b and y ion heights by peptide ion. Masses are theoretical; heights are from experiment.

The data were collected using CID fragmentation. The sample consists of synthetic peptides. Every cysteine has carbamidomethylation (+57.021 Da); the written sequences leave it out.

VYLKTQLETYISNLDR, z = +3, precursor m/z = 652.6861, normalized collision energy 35
pk 202.119 1 <y3++>
pk 259.140 1 <y4++>
pk 263.139 10 <b2+>
pk 290.146 10 <y2+>
pk 302.656 1 <y5++>
pk 303.186 1 <b5++>
pk 359.198 6 <y6++>
pk 367.216 1 <b6++>
pk 376.223 5 <b3+>
pk 403.230 9 <y3+>
pk 423.758 2 <b7++>
pk 440.730 5 <y7++>
pk 488.279 11 <b8++>
pk 491.254 10 <y8++>
pk 504.318 4 <b4+>
pk 517.273 31 <y4+>
pk 538.803 21 <b9++>
pk 555.775 2 <y9++>
pk 604.305 100 <y5+>
pk 605.366 30 <b5+>
pk 612.317 15 <y10++>
pk 620.335 44 <b10++>
pk 676.346 1 <y11++>
pk 676.877 43 <b11++>
pk 717.389 68 <y6+>
pk 720.393 26 <b12++>
pk 726.870 1 <y12++>
pk 733.424 5 <b6+>
pk 777.414 7 <b13++>
pk 790.918 6 <y13++>
pk 833.956 23 <b14++>
pk 846.508 6 <b7+>
pk 847.460 40 <y14++>
pk 880.452 15 <y7+>
pk 891.470 13 <b15++>
pk 928.991 3 <y15++>
pk 975.551 12 <b8+>
pk 981.500 11 <y8+>
pk 1076.599 9 <b9+>
pk 1110.543 1 <y9+>
pk 1223.627 1 <y10+>
pk 1239.662 9 <b10+>
pk 1352.746 1 <b11+>
pk 1439.778 1 <b12+>

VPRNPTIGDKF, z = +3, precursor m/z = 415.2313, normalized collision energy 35
pk 166.086 9 <y1+>
pk 177.118 1 <b3++>
pk 197.128 2 <b2+>
pk 205.108 1 <y3++>
pk 234.140 1 <b4++>
pk 282.666 3 <b5++>
pk 290.160 14 <y5++>
pk 294.181 4 <y2+>
pk 333.190 85 <b6++>
pk 340.684 3 <y6++>
pk 353.230 1 <b3+>
pk 389.211 9 <y7++>
pk 389.732 37 <b7++>
pk 409.208 100 <y3+>
pk 446.232 1 <y8++>
pk 466.230 77 <y4+>
pk 467.272 36 <b4+>
pk 524.283 10 <y9++>
pk 539.804 30 <b10++>
pk 564.325 9 <b5+>
pk 572.809 48 <y10++>
pk 579.314 80 <y5+>
pk 665.373 12 <b6+>
pk 680.361 4 <y6+>
pk 777.414 1 <y7+>
pk 778.457 1 <b7+>
pk 835.478 1 <b8+>
pk 950.505 1 <b9+>

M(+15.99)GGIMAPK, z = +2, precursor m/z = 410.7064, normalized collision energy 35
pk 147.113 12 <y1+>
pk 205.064 34 <b2+>
pk 223.625 1 <y4++>
pk 244.166 100 <y2+>
pk 262.086 22 <b3+>
pk 280.167 3 <y5++>
pk 308.678 1 <y6++>
pk 315.203 94 <y3+>
pk 337.189 1 <y7++>
pk 375.170 35 <b4+>
pk 446.243 94 <y4+>
pk 506.210 28 <b5+>
pk 559.327 45 <y5+>
pk 577.247 56 <b6+>
pk 616.349 58 <y6+>
pk 673.370 53 <y7+>
pk 674.300 29 <b7+>

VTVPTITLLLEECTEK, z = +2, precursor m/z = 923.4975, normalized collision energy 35
pk 276.155 1 <y2+>
pk 300.192 1 <b3+>
pk 377.203 4 <y3+>
pk 397.245 1 <b4+>
pk 498.292 1 <b5+>
pk 537.234 11 <y4+>
pk 567.789 1 <y9++>
pk 611.376 5 <b6+>
pk 618.313 1 <y10++>
pk 666.276 19 <y5+>
pk 674.855 1 <y11++>
pk 712.424 2 <b7+>
pk 725.379 1 <y12++>
pk 773.905 100 <y13++>
pk 795.319 43 <y6+>
pk 823.440 31 <y14++>
pk 825.508 3 <b8+>
pk 873.963 1 <y15++>
pk 908.403 34 <y7+>
pk 938.592 1 <b9+>
pk 1021.487 33 <y8+>
pk 1051.676 3 <b10+>
pk 1134.571 13 <y9+>
pk 1180.719 2 <b11+>
pk 1235.619 44 <y10+>
pk 1309.761 2 <b12+>
pk 1348.703 4 <y11+>
pk 1449.750 3 <y12+>
pk 1469.792 2 <b13+>
pk 1546.803 56 <y13+>
pk 1570.840 1 <b14+>
pk 1645.872 3 <y14+>
pk 1699.882 1 <b15+>
pk 1746.919 1 <y15+>

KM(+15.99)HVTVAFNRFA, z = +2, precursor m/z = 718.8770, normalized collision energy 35
pk 237.123 6 <y2+>
pk 276.138 6 <b2+>
pk 393.224 6 <y3+>
pk 412.724 3 <y7++>
pk 413.197 3 <b3+>
pk 463.248 1 <y8++>
pk 507.267 17 <y4+>
pk 512.265 22 <b4+>
pk 581.312 44 <y10++>
pk 600.819 35 <b10++>
pk 613.313 14 <b5+>
pk 654.336 100 <y5+>
pk 654.830 100 <y11++>
pk 674.353 66 <b11++>
pk 712.381 14 <b6+>
pk 725.373 35 <y6+>
pk 783.418 2 <b7+>
pk 824.441 27 <y7+>
pk 925.489 97 <y8+>
pk 930.487 3 <b8+>
pk 1024.557 33 <y9+>
pk 1044.530 2 <b9+>
pk 1161.616 45 <y10+>
pk 1200.631 1 <b10+>
pk 1308.652 2 <y11+>

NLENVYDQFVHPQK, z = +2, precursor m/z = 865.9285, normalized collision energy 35
pk 275.171 2 <y2+>
pk 357.177 8 <b3+>
pk 372.224 44 <y3+>
pk 442.243 1 <y7++>
pk 471.220 8 <b4+>
pk 509.283 27 <y4+>
pk 570.288 28 <b5+>
pk 608.352 12 <y5+>
pk 630.822 3 <y10++>
pk 680.320 1 <b11++>
pk 733.352 8 <b6+>
pk 752.365 22 <y12++>
pk 755.420 20 <y6+>
pk 792.876 5 <b13++>
pk 808.907 10 <y13++>
pk 848.378 40 <b7+>
pk 883.478 30 <y7+>
pk 976.437 4 <b8+>
pk 998.505 37 <y8+>
pk 1123.505 8 <b9+>
pk 1161.569 100 <y9+>
pk 1222.574 21 <b10+>
pk 1260.637 16 <y10+>
pk 1359.633 69 <b11+>
pk 1374.680 19 <y11+>
pk 1503.723 7 <y12+>
pk 1584.744 3 <b13+>

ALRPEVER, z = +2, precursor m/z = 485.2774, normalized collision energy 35
pk 175.119 37 <y1+>
pk 185.128 8 <b2+>
pk 284.166 1 <b5++>
pk 304.162 3 <y2+>
pk 315.166 4 <y5++>
pk 333.700 1 <b6++>
pk 341.230 42 <b3+>
pk 393.217 24 <y6++>
pk 398.222 2 <b7++>
pk 403.230 35 <y3+>
pk 438.282 6 <b4+>
pk 532.273 3 <y4+>
pk 567.325 32 <b5+>
pk 629.325 100 <y5+>
pk 666.393 18 <b6+>
pk 785.426 6 <y6+>
pk 795.436 72 <b7+>

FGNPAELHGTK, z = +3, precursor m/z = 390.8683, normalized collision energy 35
pk 147.113 1 <y1+>
pk 153.095 1 <y3++>
pk 205.097 22 <b2+>
pk 221.624 2 <y4++>
pk 248.160 1 <y2+>
pk 278.166 10 <y5++>
pk 305.182 6 <y3+>
pk 319.140 20 <b3+>
pk 342.687 3 <y6++>
pk 378.206 7 <y7++>
pk 416.193 4 <b4+>
pk 426.732 100 <y8++>
pk 433.711 3 <b8++>
pk 442.241 6 <y4+>
pk 462.222 1 <b9++>
pk 483.754 90 <y9++>
pk 487.230 2 <b5+>
pk 512.265 62 <y10++>
pk 512.746 43 <b10++>
pk 555.325 5 <y5+>
pk 616.273 5 <b6+>
pk 684.367 8 <y6+>
pk 729.357 1 <b7+>
pk 755.405 2 <y7+>
pk 852.457 2 <y8+>
pk 866.416 1 <b8+>

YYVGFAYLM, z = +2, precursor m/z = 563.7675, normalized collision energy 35
pk 263.142 24 <y2+>
pk 327.134 14 <b2+>
pk 426.202 54 <b3+>
pk 426.206 54 <y3+>
pk 483.224 24 <b4+>
pk 497.243 100 <y4+>
pk 630.292 78 <b5+>
pk 644.311 15 <y5+>
pk 701.329 63 <b6+>
pk 701.333 63 <y6+>
pk 800.401 6 <y7+>
pk 864.393 45 <b7+>
pk 963.464 3 <y8+>
pk 977.477 63 <b8+>

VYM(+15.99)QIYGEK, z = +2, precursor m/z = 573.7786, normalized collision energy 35
pk 263.139 17 <b2+>
pk 276.155 4 <y2+>
pk 305.166 1 <y5++>
pk 333.177 25 <y3+>
pk 369.195 1 <y6++>
pk 410.174 11 <b3+>
pk 442.713 40 <y7++>
pk 496.240 42 <y4+>
pk 524.244 79 <y8++>
pk 538.233 8 <b4+>
pk 609.324 16 <y5+>
pk 651.317 16 <b5+>
pk 737.383 49 <y6+>
pk 814.380 16 <b6+>
pk 871.402 2 <b7+>
pk 884.418 100 <y7+>
pk 1000.444 10 <b8+>
pk 1047.482 9 <y8+>

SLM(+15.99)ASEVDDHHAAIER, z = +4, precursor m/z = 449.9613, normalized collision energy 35
pk 152.584 1 <y2++>
pk 175.119 3 <y1+>
pk 201.123 23 <b2+>
pk 209.126 1 <y3++>
pk 244.645 1 <y4++>
pk 278.484 6 <y7+++>
pk 280.164 1 <y5++>
pk 304.162 2 <y2+>
pk 316.826 8 <y8+++>
pk 348.159 5 <b3+>
pk 348.693 3 <y6++>
pk 355.169 6 <y9+++>
pk 388.191 36 <y10+++>
pk 413.508 2 <b11+++>
pk 417.222 47 <y7++>
pk 417.246 47 <y3+>
pk 419.196 4 <b4+>
pk 431.206 8 <y11+++>
pk 437.187 7 <b12+++>
pk 460.216 13 <y12+++>
pk 460.866 13 <b13+++>
pk 474.736 15 <y8++>
pk 483.895 100 <y13+++>
pk 488.283 6 <y4+>
pk 498.561 1 <b14+++>
pk 506.228 12 <b5+>
pk 532.249 37 <y9++>
pk 541.575 2 <b15+++>
pk 551.229 2 <b10++>
pk 559.320 5 <y5+>
pk 581.784 21 <y10++>
pk 619.759 3 <b11++>
pk 635.271 9 <b6+>
pk 646.305 18 <y11++>
pk 655.278 1 <b12++>
pk 689.821 35 <y12++>
pk 690.796 6 <b13++>
pk 696.379 2 <y6+>
pk 725.339 8 <y13++>
pk 734.339 1 <b7+>
pk 747.338 1 <b14++>
pk 833.438 1 <y7+>
pk 849.366 1 <b8+>
pk 948.465 1 <y8+>
pk 964.393 1 <b9+>
pk 1101.452 1 <b10+>

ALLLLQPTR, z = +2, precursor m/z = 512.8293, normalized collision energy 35
pk 175.119 3 <y1+>
pk 185.128 13 <b2+>
pk 251.143 1 <y4++>
pk 276.167 1 <y2+>
pk 298.213 41 <b3+>
pk 307.685 1 <y5++>
pk 364.227 2 <y6++>
pk 373.219 81 <y3+>
pk 411.297 66 <b4+>
pk 420.769 60 <y7++>
pk 477.311 2 <y8++>
pk 501.278 100 <y4+>
pk 524.381 54 <b5+>
pk 614.362 90 <y5+>
pk 652.439 62 <b6+>
pk 727.446 50 <y6+>
pk 749.492 1 <b7+>
pk 840.530 26 <y7+>
pk 850.540 6 <b8+>

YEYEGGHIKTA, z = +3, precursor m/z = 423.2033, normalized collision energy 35
pk 160.102 1 <y3++>
pk 191.103 3 <y2+>
pk 285.174 1 <y5++>
pk 293.113 32 <b2+>
pk 313.685 1 <y6++>
pk 319.198 2 <y3+>
pk 342.195 9 <y7++>
pk 406.717 5 <y8++>
pk 432.282 2 <y4+>
pk 456.177 1 <b3+>
pk 475.206 1 <b8++>
pk 488.248 100 <y9++>
pk 539.254 2 <b9++>
pk 552.770 14 <y10++>
pk 569.341 1 <y5+>
pk 585.219 1 <b4+>
pk 589.777 1 <b10++>
pk 626.362 1 <y6+>
pk 642.241 1 <b5+>
pk 683.383 4 <y7+>
pk 699.262 1 <b6+>
pk 812.426 1 <y8+>
pk 836.321 1 <b7+>
pk 949.405 1 <b8+>

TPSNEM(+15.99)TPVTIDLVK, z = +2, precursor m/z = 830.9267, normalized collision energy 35
pk 246.181 3 <y2+>
pk 286.140 1 <b3+>
pk 359.265 10 <y3+>
pk 400.183 7 <b4+>
pk 474.292 27 <y4+>
pk 493.300 1 <y9++>
pk 529.225 21 <b5+>
pk 566.818 1 <y10++>
pk 587.376 8 <y5+>
pk 631.339 3 <y11++>
pk 676.261 8 <b6+>
pk 688.361 38 <y12++>
pk 688.424 38 <y6+>
pk 731.877 11 <y13++>
pk 777.308 22 <b7+>
pk 780.403 44 <y14++>
pk 787.492 4 <y7+>
pk 874.361 1 <b8+>
pk 884.545 100 <y8+>
pk 973.430 18 <b9+>
pk 985.593 43 <y9+>
pk 1074.477 5 <b10+>
pk 1132.628 36 <y10+>
pk 1187.561 9 <b11+>
pk 1261.671 16 <y11+>
pk 1302.588 21 <b12+>
pk 1375.714 10 <y12+>
pk 1415.672 5 <b13+>
pk 1462.746 13 <y13+>
pk 1514.741 10 <b14+>
pk 1559.799 1 <y14+>